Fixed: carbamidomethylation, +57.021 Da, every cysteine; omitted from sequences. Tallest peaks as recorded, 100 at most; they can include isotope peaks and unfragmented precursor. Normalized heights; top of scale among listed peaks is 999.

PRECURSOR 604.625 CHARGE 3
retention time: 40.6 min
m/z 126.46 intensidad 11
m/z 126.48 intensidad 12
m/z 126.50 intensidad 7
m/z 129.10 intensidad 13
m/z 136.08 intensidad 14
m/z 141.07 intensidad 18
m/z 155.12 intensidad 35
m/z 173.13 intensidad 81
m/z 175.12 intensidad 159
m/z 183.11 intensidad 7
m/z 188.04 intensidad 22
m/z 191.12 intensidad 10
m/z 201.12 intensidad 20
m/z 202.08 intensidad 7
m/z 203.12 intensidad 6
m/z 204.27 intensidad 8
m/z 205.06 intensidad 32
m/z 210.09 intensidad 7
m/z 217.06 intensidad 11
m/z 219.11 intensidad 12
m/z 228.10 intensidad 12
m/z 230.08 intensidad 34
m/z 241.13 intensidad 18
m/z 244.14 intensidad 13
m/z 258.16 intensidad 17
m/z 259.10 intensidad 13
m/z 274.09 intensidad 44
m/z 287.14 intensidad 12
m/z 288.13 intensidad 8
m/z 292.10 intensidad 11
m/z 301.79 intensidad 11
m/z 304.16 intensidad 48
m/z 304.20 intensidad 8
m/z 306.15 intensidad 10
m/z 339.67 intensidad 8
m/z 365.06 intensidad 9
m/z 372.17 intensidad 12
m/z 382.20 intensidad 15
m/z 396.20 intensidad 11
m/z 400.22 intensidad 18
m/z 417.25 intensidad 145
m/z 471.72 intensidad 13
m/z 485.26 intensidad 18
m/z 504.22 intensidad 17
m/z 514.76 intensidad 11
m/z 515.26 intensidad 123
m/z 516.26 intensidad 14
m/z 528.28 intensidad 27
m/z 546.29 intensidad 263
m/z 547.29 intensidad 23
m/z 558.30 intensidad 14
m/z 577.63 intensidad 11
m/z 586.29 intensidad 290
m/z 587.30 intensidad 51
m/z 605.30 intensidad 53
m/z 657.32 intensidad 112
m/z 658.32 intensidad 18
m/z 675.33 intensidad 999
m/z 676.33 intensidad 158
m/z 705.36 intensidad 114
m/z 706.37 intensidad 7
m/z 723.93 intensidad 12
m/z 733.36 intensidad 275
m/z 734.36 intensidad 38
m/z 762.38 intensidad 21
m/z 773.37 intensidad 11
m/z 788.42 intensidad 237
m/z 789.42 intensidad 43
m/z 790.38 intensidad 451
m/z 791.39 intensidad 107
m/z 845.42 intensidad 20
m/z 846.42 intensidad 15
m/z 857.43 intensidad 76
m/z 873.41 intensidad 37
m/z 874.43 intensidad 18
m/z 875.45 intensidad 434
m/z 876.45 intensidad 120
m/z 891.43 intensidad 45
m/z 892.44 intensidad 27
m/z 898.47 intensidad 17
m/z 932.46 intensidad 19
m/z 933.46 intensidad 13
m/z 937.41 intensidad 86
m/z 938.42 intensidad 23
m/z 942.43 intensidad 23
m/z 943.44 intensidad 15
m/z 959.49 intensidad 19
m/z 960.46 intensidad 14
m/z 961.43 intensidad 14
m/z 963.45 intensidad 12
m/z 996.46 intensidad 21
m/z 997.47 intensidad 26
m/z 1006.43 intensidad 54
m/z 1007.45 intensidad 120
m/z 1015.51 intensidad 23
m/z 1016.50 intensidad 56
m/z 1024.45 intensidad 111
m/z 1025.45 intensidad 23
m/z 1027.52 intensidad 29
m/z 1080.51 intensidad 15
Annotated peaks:
| m/z | ion |
|---|---|
| 675.33 | y(5)+ |
| 790.38 | b(7)+ |
| 875.45 | y(7)+ |
| 586.29 | b(5)+ |
| 733.36 | b(6)+ |
| 546.29 | y(4)+ |
| 788.42 | y(6)+ |
| 175.12 | y(1)+ |
| 676.33 | y(5)+ isotope |
| 417.25 | y(3)+ |
| 515.26 | b(4)+ |
| 876.45 | y(7)+ isotope |
| 705.36 | a(6)+ |
| 657.32 | y(5)-H2O+ |
| 1024.45 | b(9)+ |
| 791.39 | b(7)+ isotope |
| 937.41 | b(8)+ |
| 173.13 | internal SI-CO |
| 857.43 | y(7)-H2O+ |
| 1006.43 | b(9)-H2O+ |
| 587.30 | b(5)+ isotope |
| 304.16 | y(2)+ |
| 274.09 | internal GM[Oxidation]S-H2O |
| 789.42 | y(6)+ isotope |
| 734.36 | b(6)+ isotope |
| 873.41 | b(8)-CH4SO+ |
| 205.06 | internal GM[Oxidation] |
| 528.28 | y(4)-H2O+ |
| 938.42 | b(8)+ isotope |
| 1025.45 | b(9)+ isotope |
| 547.29 | y(4)+ isotope |
| 1015.51 | y(9)-CH4SO+ |
| 996.46 | a(9)+ |
| 201.12 | internal SI |
| 241.13 | b(2)-NH3+ |
| 485.26 | internal IEEL |
| 400.22 | y(3)-NH3+ |
| 258.16 | b(2)+ |
| 558.30 | a(5)+ |
| 516.26 | b(4)+ isotope |
| 287.14 | y(2)-NH3+ |
| 372.17 | internal IEE |
| 219.11 | internal AF |
| 292.10 | internal GM[Oxidation]S |
| 191.12 | internal AF-CO |
| 706.37 | a(6)+ isotope |
| 183.11 | internal SI-H2O |
Candidates:
* TRQEAFGM[Oxidation]SIEELER (99%)
Intensity explained: 83%
Bonds covered: 12 of 14
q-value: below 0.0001
From protein: GST N-terminal domain-containing protein (SMACR_00542, A0A8S9A122)
Position in protein: 151-165
Protein's organism: Sordaria macrospora
Precursor neutral mass: 1810.853 Da

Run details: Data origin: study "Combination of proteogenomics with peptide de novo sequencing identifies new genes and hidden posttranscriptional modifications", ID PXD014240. The material is from Sordaria macrospora. Recorded for this sample: strain: R19027 (wild type); genotype: wild type; genome: PRJNA391581; material: mycelium; time: 7 days; medium: BMM liquid medium; method: trypsin digestion, pH 8. Protease for the digest: trypsin.